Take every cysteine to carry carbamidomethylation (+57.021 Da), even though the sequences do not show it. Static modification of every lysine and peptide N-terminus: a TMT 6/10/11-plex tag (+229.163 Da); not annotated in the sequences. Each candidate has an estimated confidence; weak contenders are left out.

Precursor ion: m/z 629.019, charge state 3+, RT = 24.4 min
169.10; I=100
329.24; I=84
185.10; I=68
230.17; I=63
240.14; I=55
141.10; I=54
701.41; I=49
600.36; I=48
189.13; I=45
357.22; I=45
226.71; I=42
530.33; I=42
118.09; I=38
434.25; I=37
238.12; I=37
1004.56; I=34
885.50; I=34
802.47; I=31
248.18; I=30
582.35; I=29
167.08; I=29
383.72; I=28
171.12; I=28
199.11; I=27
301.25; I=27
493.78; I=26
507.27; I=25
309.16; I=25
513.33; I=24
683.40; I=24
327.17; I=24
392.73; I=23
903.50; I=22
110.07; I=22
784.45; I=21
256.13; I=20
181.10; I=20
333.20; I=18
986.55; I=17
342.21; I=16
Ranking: {"VPSSTTTTPASAPTPAAV": "confident"}
Theoretical neutral mass: 1884.0043 Da
Observed mass: 1884.035 Da
Ion assignments: 118.09 [y1]; 141.10 [internal-PA-CO]; 167.08 [internal-PS-H2O]; 169.10 [internal-PA]; 171.12 [y2-H2O]; 181.10 [internal-TP-H2O]; 185.10 [internal-PS]; 189.13 [y2]; 199.11 [internal-TP]; 230.17 [intact tag]; 238.12 [internal-PAS-H2O]; 240.14 [internal-PAA]; 256.13 [internal-PAS]; 301.25 [a1]; 327.17 [internal-PASA]; 329.24 [b1]; 357.22 [y4]; 513.33 [b3]; 582.35 [b4-H2O]; 600.36 [b4]; 683.40 [b5-H2O]; 701.41 [b5]; 784.45 [b6-H2O]; 802.47 [b6]; 885.50 [b7-H2O]; 903.50 [b7]; 986.55 [b8-H2O]; 1004.56 [b8]

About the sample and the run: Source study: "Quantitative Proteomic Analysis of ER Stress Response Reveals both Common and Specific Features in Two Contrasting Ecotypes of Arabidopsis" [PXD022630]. The sample was obtained from Arabidopsis thaliana. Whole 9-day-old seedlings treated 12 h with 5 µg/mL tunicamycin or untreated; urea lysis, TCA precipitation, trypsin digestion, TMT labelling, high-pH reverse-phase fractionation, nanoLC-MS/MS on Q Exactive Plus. Protein digestion was performed with trypsin. Fragmentation by HCD.